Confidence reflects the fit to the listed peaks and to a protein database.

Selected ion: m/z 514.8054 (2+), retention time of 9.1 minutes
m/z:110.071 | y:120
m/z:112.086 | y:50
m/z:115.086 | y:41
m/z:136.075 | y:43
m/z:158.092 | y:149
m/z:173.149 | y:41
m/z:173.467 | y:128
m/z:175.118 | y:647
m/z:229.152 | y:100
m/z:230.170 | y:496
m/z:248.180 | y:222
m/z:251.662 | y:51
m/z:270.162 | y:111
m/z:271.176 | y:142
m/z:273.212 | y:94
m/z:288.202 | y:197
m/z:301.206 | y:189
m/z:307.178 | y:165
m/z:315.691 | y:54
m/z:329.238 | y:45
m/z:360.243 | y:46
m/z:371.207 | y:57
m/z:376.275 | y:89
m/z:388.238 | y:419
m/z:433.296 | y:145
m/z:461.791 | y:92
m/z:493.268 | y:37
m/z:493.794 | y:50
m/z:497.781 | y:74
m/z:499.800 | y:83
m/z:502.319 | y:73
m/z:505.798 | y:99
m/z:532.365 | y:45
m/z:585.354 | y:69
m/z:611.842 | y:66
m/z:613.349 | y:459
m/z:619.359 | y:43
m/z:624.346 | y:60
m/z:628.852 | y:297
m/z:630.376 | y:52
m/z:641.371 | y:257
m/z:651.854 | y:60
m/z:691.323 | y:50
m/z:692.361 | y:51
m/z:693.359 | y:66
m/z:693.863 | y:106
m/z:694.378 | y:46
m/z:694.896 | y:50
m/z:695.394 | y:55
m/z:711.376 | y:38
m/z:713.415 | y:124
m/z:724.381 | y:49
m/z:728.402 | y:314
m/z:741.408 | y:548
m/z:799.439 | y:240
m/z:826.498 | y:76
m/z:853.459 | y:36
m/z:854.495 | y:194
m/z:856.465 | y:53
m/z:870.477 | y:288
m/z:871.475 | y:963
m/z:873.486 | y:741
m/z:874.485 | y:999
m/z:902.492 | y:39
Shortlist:
* [+229.1629]-ASPQQIR, probable
* [+229.1629]-ASPQQLR, outside chance
Mass alone cannot separate the I and L versions.
Mods: a TMT 6/10/11-plex tag on the N-terminus
Formula: C41[13C]4H78N13[15N]O13
Precursor mass error: -1.4 ppm
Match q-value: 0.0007
Observed mass: 1027.596 Da
Order not fixed by the main ion series: P3-Q4
Peak labels (best match):
| m/z | ion |
|---|---|
| 175.118 | y1 |
| 741.408 | b5 |
| 230.170 | tag ion |
| 613.349 | b4 |
| 388.238 | b2 |
| 728.402 | y6 |
| 641.371 | y5 |
| 288.202 | y2 |
| 854.495 | b6 |
| 301.206 | b1 |
| 158.092 | y1-NH3 |
| 271.176 | y2-NH3 |
| 713.415 | a5 |
| 505.798 | p-H2O++ |
| 273.212 | a1 |
| 826.498 | a6 |
| 585.354 | a4 |
| 624.346 | y5-NH3 |
| 112.086 | immonium R-NH3 |
| 724.381 | b5-NH3 |
| 360.243 | a2 |
| 711.376 | y6-NH3 |

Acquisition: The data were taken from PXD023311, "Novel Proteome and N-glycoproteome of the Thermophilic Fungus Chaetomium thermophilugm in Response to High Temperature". Sample species: Thermochaetoides thermophila. The sample: strain: CGMCC 3.17990; material: mycelium; medium: CCM medium; time: 3 days growth; temperature: 30, 50 and 55 °C mixed in one TMT set; fraction: 10. Peptides were generated by digestion with trypsin. Spectra from Q Exactive Plus, fragmentation method HCD.